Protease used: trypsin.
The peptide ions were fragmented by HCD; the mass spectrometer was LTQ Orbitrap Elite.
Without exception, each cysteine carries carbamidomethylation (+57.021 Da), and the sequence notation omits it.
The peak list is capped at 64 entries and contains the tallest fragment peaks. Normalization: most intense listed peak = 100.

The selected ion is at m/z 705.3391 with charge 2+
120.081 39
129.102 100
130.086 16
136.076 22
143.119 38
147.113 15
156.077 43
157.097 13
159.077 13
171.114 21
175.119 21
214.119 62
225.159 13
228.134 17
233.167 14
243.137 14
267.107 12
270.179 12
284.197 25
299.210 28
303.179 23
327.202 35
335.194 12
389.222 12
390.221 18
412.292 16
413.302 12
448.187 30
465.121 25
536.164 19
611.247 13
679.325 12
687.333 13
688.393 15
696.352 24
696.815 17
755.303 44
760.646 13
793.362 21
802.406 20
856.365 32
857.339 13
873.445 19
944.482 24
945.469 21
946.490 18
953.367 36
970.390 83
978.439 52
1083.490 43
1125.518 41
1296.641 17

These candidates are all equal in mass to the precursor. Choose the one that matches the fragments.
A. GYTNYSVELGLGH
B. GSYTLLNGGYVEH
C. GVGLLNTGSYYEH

C
b and y ion matches: 1 for A, 1 for B and 9 for C.

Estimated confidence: high
Peak identities: {"y1": 156.08, "y3": 448.19, "y4": 611.25, "y6": 755.30, "y8": 970.39, "y9": 1083.49, "b2": 157.10, "b3": 214.12, "b4": 327.20, "y2-H2O": 267.11, "y8-NH3": 953.37, "b10-H2O": 944.48, "b10-NH3": 945.47, "a2": 129.10, "a4": 299.21, "int GL-CO": 143.12, "int TG": 159.08, "int GL": 171.11, "int LN": 228.13, "int VGL": 270.18, "int GLL": 284.20, "imm(Y)": 136.08}